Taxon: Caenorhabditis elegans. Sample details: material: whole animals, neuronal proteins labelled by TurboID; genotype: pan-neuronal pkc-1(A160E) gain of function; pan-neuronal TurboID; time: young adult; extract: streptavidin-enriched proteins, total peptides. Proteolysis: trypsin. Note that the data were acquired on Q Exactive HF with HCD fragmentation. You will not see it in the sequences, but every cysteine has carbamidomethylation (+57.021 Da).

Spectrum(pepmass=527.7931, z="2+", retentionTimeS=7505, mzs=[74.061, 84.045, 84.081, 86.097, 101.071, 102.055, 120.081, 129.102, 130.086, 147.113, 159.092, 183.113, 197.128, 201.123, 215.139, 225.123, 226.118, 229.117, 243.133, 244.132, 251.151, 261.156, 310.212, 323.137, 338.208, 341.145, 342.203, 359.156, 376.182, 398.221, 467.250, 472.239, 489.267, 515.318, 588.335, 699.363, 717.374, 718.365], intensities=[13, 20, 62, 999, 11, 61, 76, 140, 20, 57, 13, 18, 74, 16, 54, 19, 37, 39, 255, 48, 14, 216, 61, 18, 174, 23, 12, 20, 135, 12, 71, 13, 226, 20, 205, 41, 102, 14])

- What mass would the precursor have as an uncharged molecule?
  1053.572 Da [(m/z − 1.00728) × 2].

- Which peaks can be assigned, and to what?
  y1 +K: 147.113
y2 +N: 261.156
y3 +D: 376.182
y4 +L: 489.267
y5 +V: 588.335
y6 +E: 717.374
b2 +[Gln->pyro-Glu]-QL: 225.123
b3 +L: 338.208
b4 +E: 467.250
y1-H2O: 129.102
y1-NH3: 130.086
y2-NH3: 244.132
y3-NH3: 359.156
y4-NH3: 472.239
y6-H2O: 699.363
a1: 84.045
a2: 197.128
a3: 310.212
internal EV-CO: 201.123
internal LE-CO: 215.139
internal EV: 229.117
internal LE: 243.133
internal LEV: 342.203
Imm-K-NH3: 84.081
Imm-L/I: 86.097
Imm-Q: 101.071
Imm-E: 102.055

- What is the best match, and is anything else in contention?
  1. [Gln->pyro-Glu]-QLLEVLDNK (prob. 99%)

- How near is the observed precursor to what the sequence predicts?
  The computed m/z is 527.7926; the error is therefore +1.0 ppm.

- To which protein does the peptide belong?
  Elongation factor Tu, mitochondrial (tufm-1, G5ECM6), residues 233 to 241; the same sequence is also encoded elsewhere (other genes: 1).

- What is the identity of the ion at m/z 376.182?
  The signal at m/z 376.182 corresponds to y3, namely the last 3 residues (DNK), charge 1+.

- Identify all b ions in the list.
  b2, b3 and b4.